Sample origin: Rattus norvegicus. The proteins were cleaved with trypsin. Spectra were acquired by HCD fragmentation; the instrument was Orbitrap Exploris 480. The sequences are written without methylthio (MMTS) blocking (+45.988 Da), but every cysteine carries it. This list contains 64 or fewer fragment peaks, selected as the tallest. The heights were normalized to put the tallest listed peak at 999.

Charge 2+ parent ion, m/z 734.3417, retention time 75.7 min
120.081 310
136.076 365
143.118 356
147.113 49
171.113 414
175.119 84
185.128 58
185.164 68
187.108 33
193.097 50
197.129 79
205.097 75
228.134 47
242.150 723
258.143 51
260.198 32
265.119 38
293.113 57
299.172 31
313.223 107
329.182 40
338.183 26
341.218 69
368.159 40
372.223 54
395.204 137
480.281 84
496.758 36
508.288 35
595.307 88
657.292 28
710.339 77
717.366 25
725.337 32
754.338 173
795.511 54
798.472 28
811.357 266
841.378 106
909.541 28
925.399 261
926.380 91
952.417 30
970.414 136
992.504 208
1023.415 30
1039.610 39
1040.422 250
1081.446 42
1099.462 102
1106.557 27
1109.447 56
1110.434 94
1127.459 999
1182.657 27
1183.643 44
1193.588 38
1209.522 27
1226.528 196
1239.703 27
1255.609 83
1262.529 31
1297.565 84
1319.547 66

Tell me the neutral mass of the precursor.
Mass (neutral) 1466.669 Da, computed as (m/z − 1.00728) × 2.

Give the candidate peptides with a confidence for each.
#1 GLAVSDNGPCLGYR, probability 0.99

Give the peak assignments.
136.076: immonium Y
143.118: a2
171.113: b2
175.119: y1
185.128: LA internal
187.108: VS internal
242.150: b3
258.143: AVS internal
313.223: a4
338.183: y2
341.218: b4
395.204: y3
508.288: y4
725.337: p-H2O++
754.338: y6
811.357: y7
925.399: y8
1040.422: y9
1109.447: y10-H2O
1110.434: y10-NH3
1127.459: y10
1226.528: y11
1297.565: y12
Looks chimeric with: INAEIQALELPQK (2+), giving y1 147.113, b2 228.134, b3 299.172, y3 372.223, y7 798.472, y9 1039.610